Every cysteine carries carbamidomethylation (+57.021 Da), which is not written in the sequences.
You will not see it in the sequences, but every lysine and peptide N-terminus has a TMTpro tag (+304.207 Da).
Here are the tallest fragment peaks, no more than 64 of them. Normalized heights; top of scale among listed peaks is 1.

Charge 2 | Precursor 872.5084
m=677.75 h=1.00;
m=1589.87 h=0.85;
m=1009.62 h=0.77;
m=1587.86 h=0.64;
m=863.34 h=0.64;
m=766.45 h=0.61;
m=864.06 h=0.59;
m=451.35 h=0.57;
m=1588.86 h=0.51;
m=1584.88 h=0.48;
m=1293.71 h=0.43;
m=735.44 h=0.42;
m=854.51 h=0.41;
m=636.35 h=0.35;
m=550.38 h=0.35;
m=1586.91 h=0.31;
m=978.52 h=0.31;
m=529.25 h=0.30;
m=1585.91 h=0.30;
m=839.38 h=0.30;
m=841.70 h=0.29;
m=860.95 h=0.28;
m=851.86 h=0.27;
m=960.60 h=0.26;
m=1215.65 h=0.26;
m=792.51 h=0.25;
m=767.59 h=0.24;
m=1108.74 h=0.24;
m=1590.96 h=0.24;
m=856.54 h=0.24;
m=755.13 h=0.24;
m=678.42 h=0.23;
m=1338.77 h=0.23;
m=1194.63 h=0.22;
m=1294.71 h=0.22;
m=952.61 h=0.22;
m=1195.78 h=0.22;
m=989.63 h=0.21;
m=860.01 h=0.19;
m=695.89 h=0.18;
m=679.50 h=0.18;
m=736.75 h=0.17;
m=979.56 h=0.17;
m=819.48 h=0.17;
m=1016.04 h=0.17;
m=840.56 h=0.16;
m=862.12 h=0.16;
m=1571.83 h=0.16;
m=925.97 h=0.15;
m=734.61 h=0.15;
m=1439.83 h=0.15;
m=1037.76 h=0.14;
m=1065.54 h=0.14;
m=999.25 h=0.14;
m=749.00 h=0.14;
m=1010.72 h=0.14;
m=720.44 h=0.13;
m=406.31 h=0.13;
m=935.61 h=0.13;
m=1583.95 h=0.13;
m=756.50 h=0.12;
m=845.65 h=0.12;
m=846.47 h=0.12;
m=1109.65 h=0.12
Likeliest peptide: TTEVGSVSEVK [high]
Chemical formula: C63[13C]14H132N14[15N]4O26 | Mass error: +6.4 ppm | Protein match: Band 4.1-like protein 2 (EPB41L2, O43491) | Position in protein: 2-12 | Observed mass: 1743.002 Da | Order not shown by the fragments: T2-E3, S6-V7
Annotation:
mz,ion
406.31,b1
451.35,y1
550.38,y2
636.35,b3
735.44,b4
766.45,y4
767.59,y4 13C
792.51,b5
863.34,prec-H2O 2+
952.61,y6
960.60,b7-H2O
978.52,b7
979.56,b7 13C
1009.62,y7
1010.72,y7 13C
1065.54,b8
1108.74,y8
1109.65,y8 13C
1194.63,b9
1293.71,b10
1294.71,b10 13C
1338.77,y10

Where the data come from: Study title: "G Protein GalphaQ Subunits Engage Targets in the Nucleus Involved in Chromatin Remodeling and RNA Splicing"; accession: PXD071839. The sample under study is from Homo sapiens. Conditions of this sample: strain: HEK293A; material: cells; extract: streptavidin pulldown of biotinylated proteins; multiplexed conditions: Galphaq(Q209L)-TurboID, Galphaq(wild type)-TurboID, TurboID-CaaX control. Digestion protease: trypsin. Spectra from Orbitrap Fusion, fragmentation method CID. MS2 resolution: low (0.5 m/z tolerance).